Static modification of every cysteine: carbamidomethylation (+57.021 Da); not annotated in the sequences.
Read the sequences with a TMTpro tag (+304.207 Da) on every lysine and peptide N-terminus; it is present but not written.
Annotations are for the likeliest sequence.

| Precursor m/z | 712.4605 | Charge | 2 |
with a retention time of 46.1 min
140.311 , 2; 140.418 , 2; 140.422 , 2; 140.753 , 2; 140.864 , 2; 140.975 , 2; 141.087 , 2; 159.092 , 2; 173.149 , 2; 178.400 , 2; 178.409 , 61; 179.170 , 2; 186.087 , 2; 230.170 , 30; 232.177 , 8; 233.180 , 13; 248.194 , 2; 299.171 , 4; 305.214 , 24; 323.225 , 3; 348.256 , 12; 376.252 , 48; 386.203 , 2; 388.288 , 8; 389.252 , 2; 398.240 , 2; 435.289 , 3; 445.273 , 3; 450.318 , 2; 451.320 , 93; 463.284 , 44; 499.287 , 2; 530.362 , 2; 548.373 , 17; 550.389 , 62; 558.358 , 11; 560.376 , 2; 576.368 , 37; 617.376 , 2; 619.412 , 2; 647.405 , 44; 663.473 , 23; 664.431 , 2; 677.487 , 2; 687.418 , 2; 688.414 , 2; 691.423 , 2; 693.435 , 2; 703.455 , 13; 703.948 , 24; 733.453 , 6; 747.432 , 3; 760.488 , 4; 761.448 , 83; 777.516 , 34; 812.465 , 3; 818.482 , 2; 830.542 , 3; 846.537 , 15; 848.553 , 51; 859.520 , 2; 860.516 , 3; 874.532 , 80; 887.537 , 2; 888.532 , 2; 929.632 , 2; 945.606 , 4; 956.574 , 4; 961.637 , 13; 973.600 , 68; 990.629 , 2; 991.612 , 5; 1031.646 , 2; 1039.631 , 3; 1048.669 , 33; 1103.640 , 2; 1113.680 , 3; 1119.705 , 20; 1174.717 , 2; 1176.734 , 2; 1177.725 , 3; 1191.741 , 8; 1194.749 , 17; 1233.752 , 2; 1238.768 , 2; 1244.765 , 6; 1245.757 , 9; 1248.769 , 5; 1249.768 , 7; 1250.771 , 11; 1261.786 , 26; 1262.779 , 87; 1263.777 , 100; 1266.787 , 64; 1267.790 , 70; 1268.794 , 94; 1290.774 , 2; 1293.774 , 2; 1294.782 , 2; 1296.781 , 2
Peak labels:
  451.320 y1
  550.389 y2
  663.473 y3
  777.516 y4
  848.553 y5
  961.637 y6
  1048.669 y7
  376.252 b1
  463.284 b2
  576.368 b3
  647.405 b4
  761.448 b5
  874.532 b6
  973.600 b7
  760.488 y4-NH3
  1031.646 y7-NH3
  445.273 b2-H2O
  558.358 b3-H2O
  956.574 b7-NH3
  348.256 a1
  435.289 a2
  548.373 a3
  619.412 a4
  733.453 a5
  846.537 a6
  945.606 a7
  703.455 precursor-H2O^2
  703.948 precursor-NH3^2
  186.087 AN internal
  299.171 IAN internal
  386.203 SIAN internal
  398.240 ANIV internal
  305.214 cleaved tag
Peptide: ASIANIVK, very high
Calculated mass: 1422.9055 Da
Share of listed intensity explained: 54%
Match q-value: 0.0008
Protein: T-complex protein 1 subunit alpha (TCP1, P17987)
Residues: 26-33
Measured neutral mass: 1422.906 Da
Residues whose order the peaks leave open: none

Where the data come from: Organism of origin: Homo sapiens. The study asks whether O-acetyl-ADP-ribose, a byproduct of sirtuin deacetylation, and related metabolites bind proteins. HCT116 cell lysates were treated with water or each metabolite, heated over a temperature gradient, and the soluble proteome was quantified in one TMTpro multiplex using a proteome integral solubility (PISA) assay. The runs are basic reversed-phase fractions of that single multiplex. The sample: strain: HCT116; material: cell lysate; extract: soluble fraction after 48-58 °C heat gradient; multiplexed treatments: water control, O-acetyl-ADP-ribose, ADP-ribose, nicotinamide, NAD, AMP (1 mM each). Proteins were digested with trypsin. Note that the data were acquired on Orbitrap Fusion Lumos with HCD fragmentation.